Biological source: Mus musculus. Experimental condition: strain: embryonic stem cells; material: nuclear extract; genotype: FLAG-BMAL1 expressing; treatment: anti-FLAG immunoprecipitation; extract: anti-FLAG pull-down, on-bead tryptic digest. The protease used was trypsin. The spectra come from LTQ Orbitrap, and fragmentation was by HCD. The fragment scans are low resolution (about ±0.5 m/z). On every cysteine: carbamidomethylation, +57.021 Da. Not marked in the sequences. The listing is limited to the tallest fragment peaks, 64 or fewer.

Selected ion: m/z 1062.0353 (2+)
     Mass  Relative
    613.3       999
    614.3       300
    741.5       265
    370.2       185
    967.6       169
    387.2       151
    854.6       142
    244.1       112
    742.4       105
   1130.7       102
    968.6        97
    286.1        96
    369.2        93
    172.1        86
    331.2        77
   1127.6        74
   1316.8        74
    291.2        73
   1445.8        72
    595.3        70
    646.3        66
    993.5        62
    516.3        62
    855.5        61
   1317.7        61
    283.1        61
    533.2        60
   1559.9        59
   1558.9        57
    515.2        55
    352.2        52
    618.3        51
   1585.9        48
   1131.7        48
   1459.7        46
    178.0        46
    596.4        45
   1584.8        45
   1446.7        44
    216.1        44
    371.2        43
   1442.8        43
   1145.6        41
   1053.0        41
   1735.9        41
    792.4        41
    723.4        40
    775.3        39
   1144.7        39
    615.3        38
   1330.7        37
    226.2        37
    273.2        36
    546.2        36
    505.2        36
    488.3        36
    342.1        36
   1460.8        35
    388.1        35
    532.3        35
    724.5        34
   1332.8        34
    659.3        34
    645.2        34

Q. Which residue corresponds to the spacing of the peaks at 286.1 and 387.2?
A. Difference 101.1, in line with threonine (T) (residue mass 101.0).

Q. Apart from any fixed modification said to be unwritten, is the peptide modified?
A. None to report.

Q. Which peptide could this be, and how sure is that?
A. NGNTYLEWYLQKPGQSPK
Confidence: 0.98
Other possibilities: none found

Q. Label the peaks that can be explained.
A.
  244.1 y(2) +PK
  331.2 y(3) +S
  516.3 y(5) +GQ
  613.3 y(6) +P
  741.5 y(7) +K
  1145.6 y(10) +YLQ
  172.1 b(2) +NG
  286.1 b(3) +N
  387.2 b(4) +T
  792.4 b(7) +YLE
  226.2 y(2)-H2O
  595.3 y(6)-H2O
  723.4 y(7)-H2O
  1127.6 y(10)-H2O
  1442.8 y(12)-H2O
  967.6 y(16)-H2O^2+
  369.2 b(4)-H2O
  370.2 b(4)-NH3
  532.3 b(5)-H2O
  533.2 b(5)-NH3
  645.2 b(6)-H2O
  646.3 b(6)-NH3
  775.3 b(7)-NH3
  1053.0 parent-H2O^2+
  371.2 b(4)-NH3 isotope
  388.1 b(4) isotope
  614.3 y(6) isotope
  742.4 y(7) isotope

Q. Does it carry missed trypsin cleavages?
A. No, none.

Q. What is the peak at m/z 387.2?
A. The signal at m/z 387.2 is annotated b(4): the first 4 residues (NGNT), charge 1+.

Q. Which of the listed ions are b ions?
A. b2, b3, b4 and b7.

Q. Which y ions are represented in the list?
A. y2, y3, y5, y6, y7 and y10.